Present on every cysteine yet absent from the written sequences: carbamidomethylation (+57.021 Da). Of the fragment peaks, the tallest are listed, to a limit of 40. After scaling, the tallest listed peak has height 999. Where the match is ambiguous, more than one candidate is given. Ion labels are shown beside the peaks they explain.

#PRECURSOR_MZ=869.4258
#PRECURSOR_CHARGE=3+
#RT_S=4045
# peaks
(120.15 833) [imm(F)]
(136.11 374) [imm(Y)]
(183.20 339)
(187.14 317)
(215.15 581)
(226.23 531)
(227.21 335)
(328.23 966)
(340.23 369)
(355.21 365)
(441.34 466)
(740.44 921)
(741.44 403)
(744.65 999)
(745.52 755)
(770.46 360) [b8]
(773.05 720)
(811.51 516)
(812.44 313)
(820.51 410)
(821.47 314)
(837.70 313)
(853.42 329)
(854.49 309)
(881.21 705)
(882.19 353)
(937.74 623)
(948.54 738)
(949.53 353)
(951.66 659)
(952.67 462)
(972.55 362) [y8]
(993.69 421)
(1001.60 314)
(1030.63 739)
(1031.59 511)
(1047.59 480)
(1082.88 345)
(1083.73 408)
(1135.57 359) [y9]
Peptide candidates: {"NPDGTVSVTFVPQEYGEYYLTVK": "tentative, 60%"}

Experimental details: Species of origin: Exaiptasia diaphana. Recorded for this sample: material: host tissue fraction (symbionts removed). The protease here was trypsin. Which instrument and fragmentation? Orbitrap Fusion Lumos and HCD. Fragment tolerance: 0.5 m/z.